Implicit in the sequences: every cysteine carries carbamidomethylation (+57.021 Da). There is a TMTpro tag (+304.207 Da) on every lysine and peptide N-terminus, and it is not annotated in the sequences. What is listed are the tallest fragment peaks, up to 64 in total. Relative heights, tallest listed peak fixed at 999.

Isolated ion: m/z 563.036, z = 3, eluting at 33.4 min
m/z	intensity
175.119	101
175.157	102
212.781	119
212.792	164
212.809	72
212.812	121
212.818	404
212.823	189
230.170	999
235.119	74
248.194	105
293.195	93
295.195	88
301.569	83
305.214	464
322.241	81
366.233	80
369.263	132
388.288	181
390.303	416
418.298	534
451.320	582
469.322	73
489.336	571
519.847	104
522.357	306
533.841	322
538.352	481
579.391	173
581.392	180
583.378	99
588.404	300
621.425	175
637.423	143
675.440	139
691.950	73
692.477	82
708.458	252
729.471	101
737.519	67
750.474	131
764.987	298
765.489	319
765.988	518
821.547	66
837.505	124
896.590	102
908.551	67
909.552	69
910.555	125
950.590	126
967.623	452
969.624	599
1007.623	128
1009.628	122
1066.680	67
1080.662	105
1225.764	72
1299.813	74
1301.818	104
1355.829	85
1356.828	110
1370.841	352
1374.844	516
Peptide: KLSEVAK
Confidence: almost certain
Mods: only the fixed ones; Calculated monoisotopic mass: 1686.0861 Da; Explained intensity: 20%; Bond coverage: 6 of 6; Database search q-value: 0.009; Protein match: Omega-amidase NIT2 (Nit2, Q497B0); Protein positions: 68-74; Species: Rattus norvegicus; Precursor neutral mass: 1686.086 Da
Assigned peaks:
175.119	101	?
175.157	102	?
212.781	119	?
212.792	164	?
212.809	72	?
212.812	121	?
212.818	404	?
212.823	189	?
230.170	999	?
235.119	74	?
248.194	105	?
293.195	93	?
295.195	88	?
301.569	83	?
305.214	464	intact tag
322.241	81	?
366.233	80	?
369.263	132	b(1)++
388.288	181	?
390.303	416	?
418.298	534	?
451.320	582	y(1)+
469.322	73	b(3)++
489.336	571	?
519.847	104	?
522.357	306	y(2)+
533.841	322	b(4)++
538.352	481	?
579.391	173	?
581.392	180	?
583.378	99	b(5)++
588.404	300	?
621.425	175	y(3)+
637.423	143	?
675.440	139	?
691.950	73	?
692.477	82	?
708.458	252	?
729.471	101	?
737.519	67	b(1)+
750.474	131	y(4)+
764.987	298	?
765.489	319	?
765.988	518	?
821.547	66	?
837.505	124	y(5)+
896.590	102	?
908.551	67	?
909.552	69	?
910.555	125	?
950.590	126	y(6)+
967.623	452	?
969.624	599	?
1007.623	128	?
1009.628	122	?
1066.680	67	b(4)+
1080.662	105	?
1225.764	72	?
1299.813	74	?
1301.818	104	?
1355.829	85	?
1356.828	110	?
1370.841	352	?
1374.844	516	?

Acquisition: Source organism: Rattus norvegicus. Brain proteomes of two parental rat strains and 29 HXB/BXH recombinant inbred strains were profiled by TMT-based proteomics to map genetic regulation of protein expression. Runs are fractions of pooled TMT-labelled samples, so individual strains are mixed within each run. Experimental condition: material: whole brain. Proteolysis was carried out with trypsin. Instrument: Orbitrap Fusion (fragmentation by HCD).